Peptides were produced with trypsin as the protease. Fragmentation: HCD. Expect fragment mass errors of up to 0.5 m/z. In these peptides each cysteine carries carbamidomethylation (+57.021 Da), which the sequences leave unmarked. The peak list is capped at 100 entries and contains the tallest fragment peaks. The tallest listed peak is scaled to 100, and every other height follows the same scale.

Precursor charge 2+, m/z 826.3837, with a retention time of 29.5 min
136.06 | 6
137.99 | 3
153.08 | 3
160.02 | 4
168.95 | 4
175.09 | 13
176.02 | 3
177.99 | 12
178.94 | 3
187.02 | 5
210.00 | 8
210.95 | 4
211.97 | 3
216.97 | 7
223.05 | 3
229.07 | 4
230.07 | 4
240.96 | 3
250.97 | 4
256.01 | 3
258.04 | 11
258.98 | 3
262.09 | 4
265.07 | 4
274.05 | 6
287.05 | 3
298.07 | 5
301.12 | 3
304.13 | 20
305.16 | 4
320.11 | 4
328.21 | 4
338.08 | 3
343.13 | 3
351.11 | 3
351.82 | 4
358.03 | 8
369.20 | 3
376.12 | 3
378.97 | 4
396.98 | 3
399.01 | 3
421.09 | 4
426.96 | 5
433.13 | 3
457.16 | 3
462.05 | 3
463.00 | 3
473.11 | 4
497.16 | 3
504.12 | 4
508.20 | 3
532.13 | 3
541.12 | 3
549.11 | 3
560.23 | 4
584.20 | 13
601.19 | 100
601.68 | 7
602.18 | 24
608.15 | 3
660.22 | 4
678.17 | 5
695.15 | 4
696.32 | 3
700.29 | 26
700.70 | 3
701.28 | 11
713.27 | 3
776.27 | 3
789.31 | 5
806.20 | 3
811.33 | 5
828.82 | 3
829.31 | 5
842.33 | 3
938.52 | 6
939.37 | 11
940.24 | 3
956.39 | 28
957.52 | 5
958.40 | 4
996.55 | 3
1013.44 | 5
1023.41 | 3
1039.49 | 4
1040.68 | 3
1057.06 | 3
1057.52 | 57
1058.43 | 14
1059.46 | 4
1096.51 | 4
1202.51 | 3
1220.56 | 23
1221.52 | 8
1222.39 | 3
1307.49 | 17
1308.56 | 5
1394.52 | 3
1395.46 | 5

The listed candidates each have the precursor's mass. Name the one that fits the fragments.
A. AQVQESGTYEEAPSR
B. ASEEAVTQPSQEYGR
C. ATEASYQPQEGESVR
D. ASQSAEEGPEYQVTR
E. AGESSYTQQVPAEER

Best fit: E

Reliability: high
Annotated peaks: 136.06 imm Y | 175.09 y1 | 258.04 b3 | 287.05 y2-NH3 | 304.13 y2 | 433.13 y3 | 504.12 y4 | 584.20 y5-NH3 | 601.19 y5 | 678.17 b7-H2O | 700.29 y6 | 806.20 b8-H2O | 811.33 y7-NH3 | 938.52 y8-H2O | 939.37 y8-NH3 | 940.24 y8-NH3 M+1 | 956.39 y8 | 957.52 y8 M+1 | 1023.41 a10 | 1039.49 y9-H2O | 1040.68 y9-H2O M+1 | 1057.52 y9 | 1058.43 y9 M+1 | 1220.56 y10 | 1221.52 y10 M+1 | 1307.49 y11 | 1308.56 y11 M+1 | 1394.52 y12